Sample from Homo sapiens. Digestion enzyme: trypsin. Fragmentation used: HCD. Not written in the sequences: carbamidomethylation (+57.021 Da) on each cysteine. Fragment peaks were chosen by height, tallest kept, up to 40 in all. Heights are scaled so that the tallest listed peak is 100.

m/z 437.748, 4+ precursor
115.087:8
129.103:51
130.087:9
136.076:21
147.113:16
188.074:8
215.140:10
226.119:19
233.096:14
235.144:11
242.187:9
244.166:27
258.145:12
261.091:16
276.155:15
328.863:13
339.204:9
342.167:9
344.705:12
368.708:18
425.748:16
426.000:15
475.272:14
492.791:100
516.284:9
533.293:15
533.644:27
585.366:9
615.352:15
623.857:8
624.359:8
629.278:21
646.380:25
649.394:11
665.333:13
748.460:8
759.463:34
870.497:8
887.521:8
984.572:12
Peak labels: y1 at 147.11; y2 at 276.16; y4 at 533.29; y5 at 646.38; y6 at 759.46; y7 at 887.52; y8 at 984.57; y8 2+ at 492.79; y8 3+ at 328.86; y10 2+ at 623.86; b2 at 261.09; b5 at 665.33; y1-H2O at 129.10; y1-NH3 at 130.09; y2-H2O at 258.15; y7-NH3 at 870.50; a2 at 233.10; int PQ at 226.12; int IK at 242.19; int PQL at 339.20; Y immonium at 136.08; y10 2+ isotope at 624.36
ID: MEIKYVPQLLKEEK
Confidence: 99%
Molecular formula: C80H134N18O23S | Explained intensity: 64% | Species: Homo sapiens | Neutral mass: 1746.963 Da | Residues the ladder does not order: M1-E2, I3-K4, K11-E12